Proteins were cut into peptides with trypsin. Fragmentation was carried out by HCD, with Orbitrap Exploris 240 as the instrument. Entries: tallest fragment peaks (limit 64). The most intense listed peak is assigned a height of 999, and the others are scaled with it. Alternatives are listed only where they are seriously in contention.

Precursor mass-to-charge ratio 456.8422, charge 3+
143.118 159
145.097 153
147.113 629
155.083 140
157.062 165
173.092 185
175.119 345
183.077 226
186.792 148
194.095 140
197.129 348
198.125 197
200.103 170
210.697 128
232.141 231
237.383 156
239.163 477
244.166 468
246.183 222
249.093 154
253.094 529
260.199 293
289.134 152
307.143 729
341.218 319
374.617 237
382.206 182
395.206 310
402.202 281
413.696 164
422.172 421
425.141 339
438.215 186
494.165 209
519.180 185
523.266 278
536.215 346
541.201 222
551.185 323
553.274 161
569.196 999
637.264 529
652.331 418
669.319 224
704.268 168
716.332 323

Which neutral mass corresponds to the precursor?
Neutral mass = 3 × (m/z − 1.00728) = 1367.505 Da.

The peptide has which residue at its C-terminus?
K (lysine).

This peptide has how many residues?
Residue count: 12.

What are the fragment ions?
147.11 y1
253.09 b2
289.13 y2-H2O
307.14 y2
422.17 y3
425.14 b4
494.17 b5-H2O
536.22 y4
541.20 a6
551.19 b6-H2O
569.20 b6
637.26 y5

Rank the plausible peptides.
{"HDGDSGYTNDC[Carbamidomethyl]K": 0.99}

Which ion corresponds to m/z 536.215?
The m/z 536.215 peak is y4, meaning the last 4 residues (NDCK), charge 1+.